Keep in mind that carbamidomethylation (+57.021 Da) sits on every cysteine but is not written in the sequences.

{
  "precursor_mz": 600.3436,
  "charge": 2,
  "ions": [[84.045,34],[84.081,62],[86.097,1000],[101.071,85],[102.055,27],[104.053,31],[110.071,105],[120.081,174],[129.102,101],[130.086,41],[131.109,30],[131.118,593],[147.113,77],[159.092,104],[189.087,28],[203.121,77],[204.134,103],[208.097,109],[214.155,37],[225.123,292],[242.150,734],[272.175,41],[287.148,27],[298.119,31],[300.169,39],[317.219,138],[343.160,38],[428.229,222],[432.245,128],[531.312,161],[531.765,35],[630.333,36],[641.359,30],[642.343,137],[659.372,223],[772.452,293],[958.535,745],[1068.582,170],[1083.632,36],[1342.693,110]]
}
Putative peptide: LQWLQVDLGK (99%)
Modifications: none
Chemical formula: C56H90N14O15
Calculated mass: 1198.6710 Da
Error: +1.4 ppm
Cleavages seen: 8 of 9
Neutral mass: 1198.673 Da
Order not shown by the fragments: L1-Q2
Identified fragments: 147.113 = y1 +K; 204.134 = y2 +G; 317.219 = y3 +L; 432.245 = y4 +D; 531.312 = y5 +V; 659.372 = y6 +Q; 772.452 = y7 +L; 958.535 = y8 +W; 242.150 = b2 +LQ; 428.229 = b3 +W; 129.102 = y1-H2O; 130.086 = y1-NH3; 641.359 = y6-H2O; 642.343 = y6-NH3; 1068.582 = y9-H2O; 225.123 = b2-NH3; 214.155 = a2; 272.175 = internal WL-CO; 300.169 = internal WL; 343.160 = internal QVD; 84.045 = immonium Q-NH3; 84.081 = immonium K-NH3; 86.097 = immonium L/I; 101.071 = immonium Q; 159.092 = immonium W

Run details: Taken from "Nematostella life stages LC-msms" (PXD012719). The specimen is from Nematostella vectensis. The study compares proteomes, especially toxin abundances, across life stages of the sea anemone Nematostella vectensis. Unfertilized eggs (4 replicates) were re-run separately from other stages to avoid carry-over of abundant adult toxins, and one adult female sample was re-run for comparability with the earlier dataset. Peptides were produced with trypsin as the protease. Instrument of acquisition: Q Exactive. Charge deconvolution was applied to those fragments whose charge was readable.